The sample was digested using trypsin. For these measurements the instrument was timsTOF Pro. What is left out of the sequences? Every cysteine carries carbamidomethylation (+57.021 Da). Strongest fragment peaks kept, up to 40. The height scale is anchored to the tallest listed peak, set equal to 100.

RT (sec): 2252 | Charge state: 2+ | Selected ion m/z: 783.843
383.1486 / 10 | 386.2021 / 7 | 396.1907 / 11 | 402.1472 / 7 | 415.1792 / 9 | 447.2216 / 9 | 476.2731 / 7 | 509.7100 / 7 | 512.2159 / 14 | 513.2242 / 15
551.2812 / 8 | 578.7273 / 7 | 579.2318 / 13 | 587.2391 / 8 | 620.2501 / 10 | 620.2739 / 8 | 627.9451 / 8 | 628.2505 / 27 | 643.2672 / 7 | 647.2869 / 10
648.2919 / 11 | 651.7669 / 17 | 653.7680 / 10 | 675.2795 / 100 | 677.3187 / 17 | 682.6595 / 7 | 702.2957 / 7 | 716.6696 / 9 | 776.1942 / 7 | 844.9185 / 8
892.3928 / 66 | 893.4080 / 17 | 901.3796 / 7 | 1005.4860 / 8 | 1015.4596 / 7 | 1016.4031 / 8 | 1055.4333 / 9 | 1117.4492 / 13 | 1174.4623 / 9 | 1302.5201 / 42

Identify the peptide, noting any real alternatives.
HNPYYPEDTGQVF (near certain)

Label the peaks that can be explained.
675.2795 b5 | 892.3928 y8 | 1302.5201 b11 | 628.2505 int PEDTGQ | 651.7669 b11++ | 512.2159 b4 | 579.2318 b10-NH3++ | 1117.4492 b9 | 648.2919 y6-H2O | 647.2869 a5 | 1174.4623 b10 | 551.2812 y5 | 1016.4031 b8 | 386.2021 int TGQV | 578.7273 b10-H2O++ | 901.3796 b7

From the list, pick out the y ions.
y5 and y8.

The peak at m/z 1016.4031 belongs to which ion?
The signal at m/z 1016.4031 is annotated b8: the first 8 residues (HNPYYPED), charge 1+.

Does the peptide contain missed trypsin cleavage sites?
None were missed.

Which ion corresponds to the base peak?
m/z 675.2795 is identified as b5, representing the first 5 residues (HNPYY), charge 1+.